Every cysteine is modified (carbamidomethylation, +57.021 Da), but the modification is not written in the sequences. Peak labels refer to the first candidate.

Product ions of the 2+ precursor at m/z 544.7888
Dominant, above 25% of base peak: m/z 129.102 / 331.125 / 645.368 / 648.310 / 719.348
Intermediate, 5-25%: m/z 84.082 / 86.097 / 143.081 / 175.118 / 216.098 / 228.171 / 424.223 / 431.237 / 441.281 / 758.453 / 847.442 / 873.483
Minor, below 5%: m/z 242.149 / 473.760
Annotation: y1 +R at 175.118 | y4 +AQG at 431.237 | y6 +TL at 645.368 | y7 +L at 758.453 | y8 +D at 873.483 | b2 +TN at 216.098 | b3 +D at 331.125 | imm(L/I) at 86.097
Hits:
1. TNDLTLAQGR, confident
Modifications: none | Monoisotopic mass: 1087.5622 Da | Error: +0.8 ppm | Residues the ladder does not order: T1-N2, T5-L6, A7-G9

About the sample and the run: The sample comes from Pseudomonas putida KT2440. The sample: strain: PaW85 (KT2440 isogenic); material: whole cells; genotype: truA deletion; medium: M9 glucose + casamino acids; time: mid-log phase. Protein cleavage by trypsin. Spectrometer: LTQ Orbitrap XL.